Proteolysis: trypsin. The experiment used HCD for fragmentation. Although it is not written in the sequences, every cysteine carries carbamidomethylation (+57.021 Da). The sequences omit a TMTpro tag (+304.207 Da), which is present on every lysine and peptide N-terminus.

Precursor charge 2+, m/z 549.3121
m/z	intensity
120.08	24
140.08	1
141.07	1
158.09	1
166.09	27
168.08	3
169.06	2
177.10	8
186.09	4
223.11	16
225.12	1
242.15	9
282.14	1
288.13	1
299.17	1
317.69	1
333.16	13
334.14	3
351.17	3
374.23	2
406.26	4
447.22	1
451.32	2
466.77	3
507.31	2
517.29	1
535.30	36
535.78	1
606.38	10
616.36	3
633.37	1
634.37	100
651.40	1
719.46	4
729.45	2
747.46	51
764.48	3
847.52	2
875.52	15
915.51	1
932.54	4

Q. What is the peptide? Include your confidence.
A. TEVLQGF, probability 0.99

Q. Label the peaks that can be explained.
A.
120.08 → Imm-F
158.09 → internal QG-CO
166.09 → y1
186.09 → internal QG
223.11 → y2
242.15 → internal LQ
299.17 → internal LQG
333.16 → y3-H2O
334.14 → y3-NH3
351.17 → y3
406.26 → b1
447.22 → y4-NH3
507.31 → a2
517.29 → b2-H2O
535.30 → b2
606.38 → a3
616.36 → b3-H2O
634.37 → b3
719.46 → a4
729.45 → b4-H2O
747.46 → b4
847.52 → a5
875.52 → b5
915.51 → b6-NH3
932.54 → b6

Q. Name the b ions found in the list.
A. b1, b2, b3, b4, b5 and b6.